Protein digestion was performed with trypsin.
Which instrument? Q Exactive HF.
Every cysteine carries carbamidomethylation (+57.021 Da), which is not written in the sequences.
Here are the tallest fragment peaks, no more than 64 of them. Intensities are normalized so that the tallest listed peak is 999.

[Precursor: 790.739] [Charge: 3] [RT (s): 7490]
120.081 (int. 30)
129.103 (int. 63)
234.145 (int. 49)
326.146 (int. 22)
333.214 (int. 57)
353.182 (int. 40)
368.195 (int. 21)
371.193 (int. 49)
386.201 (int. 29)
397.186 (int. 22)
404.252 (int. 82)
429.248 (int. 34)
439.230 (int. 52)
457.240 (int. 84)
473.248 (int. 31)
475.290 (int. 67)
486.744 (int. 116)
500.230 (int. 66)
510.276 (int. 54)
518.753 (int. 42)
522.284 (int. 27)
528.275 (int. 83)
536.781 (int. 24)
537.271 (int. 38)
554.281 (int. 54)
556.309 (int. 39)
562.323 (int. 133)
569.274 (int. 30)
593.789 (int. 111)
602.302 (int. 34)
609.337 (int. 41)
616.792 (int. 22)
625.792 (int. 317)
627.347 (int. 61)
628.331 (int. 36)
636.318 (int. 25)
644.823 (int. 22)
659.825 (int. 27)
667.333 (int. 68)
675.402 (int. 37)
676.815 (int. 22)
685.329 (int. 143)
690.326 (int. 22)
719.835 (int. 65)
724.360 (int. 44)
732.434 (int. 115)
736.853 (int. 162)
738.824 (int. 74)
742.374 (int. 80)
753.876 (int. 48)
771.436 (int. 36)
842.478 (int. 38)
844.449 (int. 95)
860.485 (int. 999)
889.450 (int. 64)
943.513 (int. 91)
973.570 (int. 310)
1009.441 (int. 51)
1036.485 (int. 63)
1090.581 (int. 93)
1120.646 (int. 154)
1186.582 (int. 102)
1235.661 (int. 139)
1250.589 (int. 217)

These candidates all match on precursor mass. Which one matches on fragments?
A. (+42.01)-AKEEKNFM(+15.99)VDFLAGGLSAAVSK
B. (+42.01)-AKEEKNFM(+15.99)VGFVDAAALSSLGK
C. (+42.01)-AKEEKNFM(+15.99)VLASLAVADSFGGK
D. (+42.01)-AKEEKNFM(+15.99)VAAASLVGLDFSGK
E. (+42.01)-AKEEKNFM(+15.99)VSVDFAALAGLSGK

The answer is A.

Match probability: 0.98
Peaks accounted for:
ion	m/z
imm F	120.081
y1-H2O	129.103
y2	234.145
y3	333.214
b3-H2O	353.182
b3	371.193
y4	404.252
y5	475.290
b4	500.230
y6	562.323
y13-H2O++	609.337
b10-H2O++	616.792
b10++	625.792
b5	628.331
y7	675.402
b11-H2O++	690.326
b6-H2O	724.360
y8	732.434
b6	742.374
y9-H2O	771.436
y10-H2O	842.478
y10	860.485
b7	889.450
y11	973.570
b8	1036.485
y12	1120.646
b10-CH4SO	1186.582
y13	1235.661
b10	1250.589